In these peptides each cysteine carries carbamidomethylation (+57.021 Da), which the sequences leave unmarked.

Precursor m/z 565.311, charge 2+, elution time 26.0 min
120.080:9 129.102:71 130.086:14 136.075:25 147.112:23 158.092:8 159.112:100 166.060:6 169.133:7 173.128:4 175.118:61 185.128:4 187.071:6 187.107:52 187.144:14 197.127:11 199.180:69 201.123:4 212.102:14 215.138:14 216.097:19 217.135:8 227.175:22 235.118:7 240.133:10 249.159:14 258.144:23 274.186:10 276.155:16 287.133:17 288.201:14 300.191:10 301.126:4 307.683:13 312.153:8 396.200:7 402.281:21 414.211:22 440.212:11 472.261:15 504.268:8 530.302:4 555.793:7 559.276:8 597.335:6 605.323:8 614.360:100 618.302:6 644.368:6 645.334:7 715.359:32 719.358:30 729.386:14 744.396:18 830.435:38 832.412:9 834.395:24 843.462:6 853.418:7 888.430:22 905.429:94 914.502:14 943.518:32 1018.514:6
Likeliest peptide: SVLTDPDKVR - 0.99
Modified residues: none | Chemical formula: C48H84N14O17 | Theoretical neutral mass: 1128.6139 Da | Share of listed intensity explained: 37% | Backbone bonds with an ion: 7 of 9 | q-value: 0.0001 | From protein: Lysine-specific demethylase 3A (Kdm3a, Q6PCM1) | Residues: 512-521 | Observed mass: 1128.607 Da | Stretches of unproven order: S1-V2, P6-D7
Labelled peaks: 158.092 [y1-NH3+] | 159.112 [a2+] | 175.118 [y1+] | 187.107 [b2+] | 274.186 [y2+] | 300.191 [b3+] | 307.683 [y5++] | 402.281 [y3+] | 472.261 [y8++] | 597.335 [y5-NH3+] | 614.360 [y5+] | 729.386 [y6+] | 830.435 [y7+] | 943.518 [y8+]

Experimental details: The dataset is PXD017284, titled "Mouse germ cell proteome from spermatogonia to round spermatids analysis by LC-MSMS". Origin (species): Mus musculus. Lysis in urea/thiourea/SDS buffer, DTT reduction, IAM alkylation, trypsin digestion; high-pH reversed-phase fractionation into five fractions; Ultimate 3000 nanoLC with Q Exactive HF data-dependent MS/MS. Experimental condition: material: male germ cells; fraction: fraction 1. The proteins had been digested by trypsin. Instrument = Q Exactive HF; fragmentation = HCD.